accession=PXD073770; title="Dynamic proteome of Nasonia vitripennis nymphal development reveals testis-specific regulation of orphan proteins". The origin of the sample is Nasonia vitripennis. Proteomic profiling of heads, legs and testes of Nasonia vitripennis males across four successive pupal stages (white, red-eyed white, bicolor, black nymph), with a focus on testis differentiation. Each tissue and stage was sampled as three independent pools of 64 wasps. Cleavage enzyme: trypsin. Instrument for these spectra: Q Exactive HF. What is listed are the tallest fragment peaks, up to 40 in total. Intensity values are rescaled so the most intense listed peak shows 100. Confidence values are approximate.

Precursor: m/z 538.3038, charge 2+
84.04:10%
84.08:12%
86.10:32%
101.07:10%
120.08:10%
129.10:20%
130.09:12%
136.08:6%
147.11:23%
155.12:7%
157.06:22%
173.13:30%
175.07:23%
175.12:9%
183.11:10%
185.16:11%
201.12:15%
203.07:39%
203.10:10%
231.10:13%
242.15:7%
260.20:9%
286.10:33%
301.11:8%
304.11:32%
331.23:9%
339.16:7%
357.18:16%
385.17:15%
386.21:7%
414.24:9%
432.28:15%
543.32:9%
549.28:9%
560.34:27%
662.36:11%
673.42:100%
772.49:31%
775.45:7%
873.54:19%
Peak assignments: 147.11 y1; 260.20 y2; 331.23 y3; 432.28 y4; 560.34 y5; 673.42 y6; 772.49 y7; 873.54 y8; 203.07 b2; 304.11 b3; 129.10 y1-18; 130.09 y1-17; 543.32 y5-17; 286.10 b3-18; 385.17 b4-18; 175.07 a2; 173.13 internal TV-28; 183.11 internal TV-18; 201.12 internal TV; 242.15 internal LQ; 414.24 internal LQTA; 84.04 imm. Q-17; 84.08 imm. K-17; 86.10 imm. L/I; 101.07 imm. Q
Assignment: SDTVLQTAIK
ID confidence: firm, 99%
Monoisotopic mass: 1074.5921 Da; Mass error: +0.9 ppm; Matched intensity: 78%; Bond coverage: 8 of 9; Protein's organism: Nasonia vitripennis; Precursor neutral mass: 1074.593 Da